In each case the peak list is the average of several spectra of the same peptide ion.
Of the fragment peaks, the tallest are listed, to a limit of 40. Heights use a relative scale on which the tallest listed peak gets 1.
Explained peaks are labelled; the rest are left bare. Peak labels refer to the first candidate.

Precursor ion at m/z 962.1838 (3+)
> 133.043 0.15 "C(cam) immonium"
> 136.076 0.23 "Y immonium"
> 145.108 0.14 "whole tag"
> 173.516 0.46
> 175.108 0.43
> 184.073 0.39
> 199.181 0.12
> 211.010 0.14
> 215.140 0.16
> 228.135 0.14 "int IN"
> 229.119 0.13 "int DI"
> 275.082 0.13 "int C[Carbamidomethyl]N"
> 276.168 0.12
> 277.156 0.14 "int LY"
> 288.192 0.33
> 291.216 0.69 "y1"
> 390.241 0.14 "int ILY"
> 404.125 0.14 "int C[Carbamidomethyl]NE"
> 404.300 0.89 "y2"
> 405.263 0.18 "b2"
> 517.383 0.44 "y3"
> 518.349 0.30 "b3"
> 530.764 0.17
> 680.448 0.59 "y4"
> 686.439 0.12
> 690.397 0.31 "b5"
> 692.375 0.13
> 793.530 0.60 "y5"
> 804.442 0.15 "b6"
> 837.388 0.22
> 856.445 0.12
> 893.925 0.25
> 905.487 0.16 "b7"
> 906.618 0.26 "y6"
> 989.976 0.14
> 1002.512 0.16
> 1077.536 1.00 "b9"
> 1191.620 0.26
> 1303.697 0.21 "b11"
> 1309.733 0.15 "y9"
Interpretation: [iTRAQ4plex]-FLLGDNTGDIINSAC[Carbamidomethyl]NEILYILK[iTRAQ4plex]
P(correct): 0.99
Not ruled out: none
Chemical formula: C124[13C]6H210N30[15N]2O39S; Monoisotopic mass: 2883.5296 Da; Share of listed intensity explained: 66%; Backbone bonds with an ion: 14 of 22; Order not fixed by the main ion series: F1-L2, G4-D5, G8-D9, N12-A14, C15-E17

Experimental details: The sample was taken from Plasmodium falciparum. Precursor fragmentation: HCD.